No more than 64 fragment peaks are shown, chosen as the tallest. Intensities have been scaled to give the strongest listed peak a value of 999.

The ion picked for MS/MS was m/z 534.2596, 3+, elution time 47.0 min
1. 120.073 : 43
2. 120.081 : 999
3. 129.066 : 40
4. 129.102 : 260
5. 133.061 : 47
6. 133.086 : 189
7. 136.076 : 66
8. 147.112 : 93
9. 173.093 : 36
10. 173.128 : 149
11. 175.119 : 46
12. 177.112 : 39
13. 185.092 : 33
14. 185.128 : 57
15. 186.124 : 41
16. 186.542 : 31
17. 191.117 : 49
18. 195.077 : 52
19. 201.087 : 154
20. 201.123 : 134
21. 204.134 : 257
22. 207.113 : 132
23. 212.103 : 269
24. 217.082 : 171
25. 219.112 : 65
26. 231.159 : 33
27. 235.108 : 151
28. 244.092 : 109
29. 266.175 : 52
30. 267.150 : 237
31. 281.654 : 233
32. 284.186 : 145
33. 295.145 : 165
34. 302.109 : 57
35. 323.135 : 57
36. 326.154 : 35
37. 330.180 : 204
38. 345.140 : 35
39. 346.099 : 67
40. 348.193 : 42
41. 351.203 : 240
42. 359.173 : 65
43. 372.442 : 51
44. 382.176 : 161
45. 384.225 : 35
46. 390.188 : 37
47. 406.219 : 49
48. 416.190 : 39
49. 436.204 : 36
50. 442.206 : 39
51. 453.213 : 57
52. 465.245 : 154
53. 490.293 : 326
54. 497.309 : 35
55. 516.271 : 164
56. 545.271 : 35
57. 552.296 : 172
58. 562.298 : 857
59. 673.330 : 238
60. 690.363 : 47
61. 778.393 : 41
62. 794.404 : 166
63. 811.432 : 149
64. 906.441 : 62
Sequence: LSFFAETDQPNFGK
ID confidence: firm
Also possible: -
Mods: none; Elemental formula: C74H105N17O23; Calculated mass: 1599.7569 Da; Error: +0.0 ppm; Matched intensity: 71%; Cleavages seen: 9 of 13; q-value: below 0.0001; Species: Myxococcus xanthus; Observed mass: 1599.757 Da; Order not shown by the fragments: L1-S2, F4-E6, T7-D8
Identified fragments:
1. 120.073 : 43 = ?
2. 120.081 : 999 = imm(F)
3. 129.066 : 40 = ?
4. 129.102 : 260 = y(1)-H2O
5. 133.061 : 47 = ?
6. 133.086 : 189 = ?
7. 136.076 : 66 = ?
8. 147.112 : 93 = y(1)
9. 173.093 : 36 = int AE-CO
10. 173.128 : 149 = a(2)
11. 175.119 : 46 = ?
12. 177.112 : 39 = ?
13. 185.092 : 33 = ?
14. 185.128 : 57 = ?
15. 186.124 : 41 = y(2)-H2O
16. 186.542 : 31 = ?
17. 191.117 : 49 = int FA-CO
18. 195.077 : 52 = ?
19. 201.087 : 154 = int AE
20. 201.123 : 134 = b(2)
21. 204.134 : 257 = y(2)
22. 207.113 : 132 = int SF-CO
23. 212.103 : 269 = int PN
24. 217.082 : 171 = int TD
25. 219.112 : 65 = int FA
26. 231.159 : 33 = ?
27. 235.108 : 151 = int SF
28. 244.092 : 109 = int DQ
29. 266.175 : 52 = ?
30. 267.150 : 237 = int FF-CO
31. 281.654 : 233 = y(5)^2
32. 284.186 : 145 = ?
33. 295.145 : 165 = int FF
34. 302.109 : 57 = ?
35. 323.135 : 57 = ?
36. 326.154 : 35 = ?
37. 330.180 : 204 = b(3)-H2O
38. 345.140 : 35 = int TDQ
39. 346.099 : 67 = ?
40. 348.193 : 42 = b(3)
41. 351.203 : 240 = y(3)
42. 359.173 : 65 = int PNF
43. 372.442 : 51 = ?
44. 382.176 : 161 = int SFF
45. 384.225 : 35 = ?
46. 390.188 : 37 = ?
47. 406.219 : 49 = ?
48. 416.190 : 39 = int PNFG
49. 436.204 : 36 = ?
50. 442.206 : 39 = ?
51. 453.213 : 57 = int SFFA
52. 465.245 : 154 = y(4)
53. 490.293 : 326 = ?
54. 497.309 : 35 = ?
55. 516.271 : 164 = ?
56. 545.271 : 35 = y(5)-NH3
57. 552.296 : 172 = ?
58. 562.298 : 857 = y(5)
59. 673.330 : 238 = y(6)-NH3
60. 690.363 : 47 = y(6)
61. 778.393 : 41 = ?
62. 794.404 : 166 = ?
63. 811.432 : 149 = ?
64. 906.441 : 62 = y(8)

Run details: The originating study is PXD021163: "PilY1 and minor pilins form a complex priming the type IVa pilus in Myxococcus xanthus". This one is from Myxococcus xanthus DK 1622. Sample conditions: strain: DK1622 derivative. Protein cleavage by trypsin. Data acquired on Q Exactive.